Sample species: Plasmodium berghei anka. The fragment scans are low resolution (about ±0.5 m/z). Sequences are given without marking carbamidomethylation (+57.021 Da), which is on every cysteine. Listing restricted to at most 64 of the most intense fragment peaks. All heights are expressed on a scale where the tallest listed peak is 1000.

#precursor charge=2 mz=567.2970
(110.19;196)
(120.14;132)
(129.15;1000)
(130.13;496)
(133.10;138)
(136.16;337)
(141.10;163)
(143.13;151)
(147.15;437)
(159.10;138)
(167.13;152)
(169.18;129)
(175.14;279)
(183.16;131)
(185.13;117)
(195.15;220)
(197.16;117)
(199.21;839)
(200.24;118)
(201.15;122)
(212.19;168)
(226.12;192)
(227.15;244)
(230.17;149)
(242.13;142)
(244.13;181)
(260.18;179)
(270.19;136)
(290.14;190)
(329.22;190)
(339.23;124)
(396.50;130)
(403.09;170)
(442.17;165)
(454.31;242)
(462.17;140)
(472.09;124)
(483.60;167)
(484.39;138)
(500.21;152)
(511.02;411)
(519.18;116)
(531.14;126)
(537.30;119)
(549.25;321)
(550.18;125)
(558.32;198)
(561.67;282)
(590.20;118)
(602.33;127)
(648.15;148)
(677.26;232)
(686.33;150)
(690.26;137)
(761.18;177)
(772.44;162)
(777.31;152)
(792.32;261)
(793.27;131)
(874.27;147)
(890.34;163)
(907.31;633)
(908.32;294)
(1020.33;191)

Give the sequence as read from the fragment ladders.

The precursor is at m/z 567.2970, its charge is 2+, and its neutral mass is 1132.579 Da.

Here is the y series, read from the C-terminus and starting from water plus a proton (19.018):
y1 147.15: +128.13 = K/Q
y2 260.18: +113.03 = L/I
y4 549.25: +289.07 = a gap that could be C(+57.02) + E
y5 677.26: +128.01 = K/Q
y6 792.32: +115.06 = D
y7 907.31: +114.99 = D
y8 1020.33: +113.02 = L/I
Gap between the last y ion and the whole peptide (MH+): 113.26 = L/I

b ions read from the N-terminal end; the starting point is a proton (1.007):
b2 227.15: +226.14 = a gap that could be E + P, or L/I + L/I
b 874.27: +647.12 = a gap (residues unknown)
From the last b ion up to MH+ less water: 241.31 = a gap that could be K/Q + L/I

That gives LLDD(K/Q)<289.07>L(K/Q); these steps do not settle the rest. Any L could be I.

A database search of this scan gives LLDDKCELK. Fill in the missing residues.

- C[Carbamidomethyl]E: calculated 289.073, observed 289.07
The peptide's calculated mass is 1132.580 Da.

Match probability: 99%
Matched peaks:
129.15,y1-H2O
147.15,y1
199.21,a2
227.15,b2
242.13,y2-H2O
260.18,y2
339.23,y5++
454.31,y7++
511.02,y8++
549.25,y4
550.18,y4 isotope
558.32,precursor-H2O++
677.26,y5
792.32,y6
793.27,y6 isotope
874.27,b7
890.34,y7-NH3
907.31,y7
908.32,y7 isotope
1020.33,y8